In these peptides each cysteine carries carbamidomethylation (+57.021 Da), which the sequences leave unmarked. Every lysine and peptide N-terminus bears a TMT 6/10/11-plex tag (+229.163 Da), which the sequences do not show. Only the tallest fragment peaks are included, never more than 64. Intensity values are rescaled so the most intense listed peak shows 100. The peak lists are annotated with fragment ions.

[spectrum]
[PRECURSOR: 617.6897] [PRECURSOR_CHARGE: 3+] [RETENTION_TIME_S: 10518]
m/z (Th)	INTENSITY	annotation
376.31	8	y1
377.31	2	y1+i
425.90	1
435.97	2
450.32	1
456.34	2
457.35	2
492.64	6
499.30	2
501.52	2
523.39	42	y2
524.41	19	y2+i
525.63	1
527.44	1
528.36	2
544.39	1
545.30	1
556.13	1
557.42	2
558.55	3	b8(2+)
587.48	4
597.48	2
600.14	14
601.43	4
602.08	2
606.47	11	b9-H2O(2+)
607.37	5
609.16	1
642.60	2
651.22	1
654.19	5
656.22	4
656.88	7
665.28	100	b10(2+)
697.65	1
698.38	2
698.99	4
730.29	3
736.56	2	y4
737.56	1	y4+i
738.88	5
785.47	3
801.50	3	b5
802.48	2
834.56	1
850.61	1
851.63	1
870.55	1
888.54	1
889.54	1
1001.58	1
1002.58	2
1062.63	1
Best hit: WQSGLSINNVFK, probability 99%
Mods: only the fixed ones
Elemental formula: C80[13C]8H137N19[15N]2O22
Calculated monoisotopic mass: 1850.0456 Da
Precursor mass error: +0.9 ppm
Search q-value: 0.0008
Source protein: Fidgetin-like protein 1 (FIGNL1, Q6PIW4)
Protein positions: 100-111
Precursor neutral mass: 1850.047 Da
Order taken from the database: W1-L5, S6-N8, N9-V10

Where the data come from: The sample derives from Homo sapiens. Protease: trypsin. The mass spectrometer used was Orbitrap Fusion Lumos, with CID as the fragmentation method. Fragment masses are of low resolution, good to about 0.5 m/z.